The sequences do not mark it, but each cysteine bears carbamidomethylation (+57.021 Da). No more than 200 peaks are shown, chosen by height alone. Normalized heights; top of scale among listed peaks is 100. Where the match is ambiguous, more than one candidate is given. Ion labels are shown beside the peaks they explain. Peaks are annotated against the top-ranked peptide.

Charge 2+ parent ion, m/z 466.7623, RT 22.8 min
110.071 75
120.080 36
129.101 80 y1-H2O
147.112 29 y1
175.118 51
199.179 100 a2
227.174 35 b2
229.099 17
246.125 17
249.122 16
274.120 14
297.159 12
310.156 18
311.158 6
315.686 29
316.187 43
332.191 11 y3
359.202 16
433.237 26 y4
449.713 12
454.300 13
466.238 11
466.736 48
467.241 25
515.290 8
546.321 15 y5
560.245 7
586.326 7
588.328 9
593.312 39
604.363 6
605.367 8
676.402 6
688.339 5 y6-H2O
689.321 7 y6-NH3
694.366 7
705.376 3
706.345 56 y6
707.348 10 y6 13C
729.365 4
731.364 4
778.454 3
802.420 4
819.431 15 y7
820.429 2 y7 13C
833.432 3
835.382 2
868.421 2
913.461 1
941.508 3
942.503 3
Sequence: IICITNAK, 0.99
Formula: C40H73N11O12S; Calculated monoisotopic mass: 931.5161 Da; Mass error: -6.5 ppm; Explained intensity: 40%; Bonds covered: 6 of 7; Organism: Homo sapiens; Precursor neutral mass: 931.510 Da

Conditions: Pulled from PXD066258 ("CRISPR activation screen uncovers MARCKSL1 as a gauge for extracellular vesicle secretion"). Species: Homo sapiens. The digest was prepared with trypsin. The spectra were recorded with HCD fragmentation.